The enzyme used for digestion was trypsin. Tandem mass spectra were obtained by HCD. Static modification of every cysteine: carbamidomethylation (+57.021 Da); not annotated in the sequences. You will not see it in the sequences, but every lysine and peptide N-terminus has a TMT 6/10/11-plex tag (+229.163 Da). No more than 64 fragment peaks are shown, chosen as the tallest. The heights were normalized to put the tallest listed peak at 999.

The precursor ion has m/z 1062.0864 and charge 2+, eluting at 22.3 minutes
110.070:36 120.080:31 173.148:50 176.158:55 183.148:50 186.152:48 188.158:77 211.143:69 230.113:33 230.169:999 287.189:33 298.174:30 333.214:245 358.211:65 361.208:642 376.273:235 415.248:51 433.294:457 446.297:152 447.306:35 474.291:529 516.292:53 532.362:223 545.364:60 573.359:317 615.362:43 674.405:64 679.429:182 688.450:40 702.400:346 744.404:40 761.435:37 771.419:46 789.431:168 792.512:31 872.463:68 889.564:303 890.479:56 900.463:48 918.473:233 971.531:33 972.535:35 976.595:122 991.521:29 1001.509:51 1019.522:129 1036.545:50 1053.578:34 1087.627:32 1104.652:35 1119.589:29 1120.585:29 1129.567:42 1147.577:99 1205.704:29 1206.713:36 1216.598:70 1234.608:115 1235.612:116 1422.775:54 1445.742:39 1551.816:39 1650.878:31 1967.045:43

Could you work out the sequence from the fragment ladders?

Precursor m/z = 1062.0864, charge = 2+, neutral mass = 2122.158 Da.

Reading the y ions from the C-terminus, with water plus a proton (19.018) as the start:
y1 376.273: +357.255 = K(+229.16)
y2 433.294: +57.021 = G
y3 532.362: +99.068 = V
y4 679.429: +147.067 = F
y5 792.512: +113.083 = L/I
y6 889.564: +97.052 = P
y7 976.595: +87.031 = S
y8 1104.652: +128.057 = Q
y9 1205.704: +101.052 = T
MH+ exceeds the last y ion by 917.46, corresponding to unidentified residues

b series from the N-terminal end, starting value H+ (1.007):
b1 361.208: +360.201 = M with the terminal +229.16
b2 474.291: +113.083 = L/I
b3 573.359: +99.068 = V
b4 702.400: +129.041 = E
b5 789.431: +87.031 = S
b6 918.473: +129.042 = E
b7 1019.522: +101.049 = T
b8 1147.577: +128.055 = Q
b9 1234.608: +87.031 = S

Peptide match MIVESETQSPLFVGK; calc. mass 2122.175 Da. Note that the steps do not separate L from I.

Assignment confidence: 0.99
Interpreted peaks:
120.08: Imm-F
183.15: int(PL-CO)
211.14: int(PL)
230.11: int(TQ)
230.17: cleaved tag
298.17: int(SPL)
333.21: a1
358.21: int(PLF)
361.21: b1
376.27: y1
433.29: y2
446.30: a2
474.29: b2
532.36: y3
545.36: a3
573.36: b3
674.41: a4
679.43: y4
702.40: b4
761.44: a5
771.42: b5-H2O
789.43: b5
792.51: y5
889.56: y6
890.48: a6
900.46: b6-H2O
918.47: b6
976.60: y7
991.52: a7
1001.51: b7-H2O
1019.52: b7
1053.58: parent-NH3 2+
1087.63: y8-NH3
1104.65: y8
1119.59: a8
1120.59: a8 isotope
1129.57: b8-H2O
1147.58: b8
1205.70: y9
1206.71: y9 isotope
1216.60: b9-H2O
1234.61: b9
1235.61: b9 isotope